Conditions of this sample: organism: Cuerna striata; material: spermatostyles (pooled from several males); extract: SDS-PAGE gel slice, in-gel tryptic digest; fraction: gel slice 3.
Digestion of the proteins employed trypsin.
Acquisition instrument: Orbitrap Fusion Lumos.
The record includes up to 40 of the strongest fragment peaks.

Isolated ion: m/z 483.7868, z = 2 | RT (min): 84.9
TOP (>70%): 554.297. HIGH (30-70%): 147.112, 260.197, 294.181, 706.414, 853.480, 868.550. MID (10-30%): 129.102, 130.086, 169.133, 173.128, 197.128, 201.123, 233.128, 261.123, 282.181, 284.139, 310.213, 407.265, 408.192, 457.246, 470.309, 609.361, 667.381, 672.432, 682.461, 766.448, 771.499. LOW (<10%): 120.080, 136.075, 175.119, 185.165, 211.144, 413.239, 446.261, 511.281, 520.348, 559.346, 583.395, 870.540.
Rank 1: LSVLPYFK (confidence 0.99)
PTMs: none; Elemental formula: C49H75N9O11; Error: +0.5 ppm; Intensity explained: 56%; Bonds covered: 7 of 7; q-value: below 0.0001; Source protein: Cilia- and flagella-associated protein 69 ARM repeats domain-containing protein (g.13508, A0A1B6FEC5); Protein positions: 320-327; Observed mass: 965.559 Da; Residues the ladder does not order: none
What each peak is: 554.30 = y4; 294.18 = y2; 853.48 = y7; 147.11 = y1; 667.38 = y5; 129.10 = y1-H2O; 261.12 = int. PY; 310.21 = int. VLP; 173.13 = a2; 201.12 = b2; 130.09 = y1-NH3; 766.45 = y6; 282.18 = b3-H2O; 408.19 = int. PYF; 457.25 = y3; 233.13 = int. PY-CO; 120.08 = imm F; 211.14 = int. LP; 136.08 = imm Y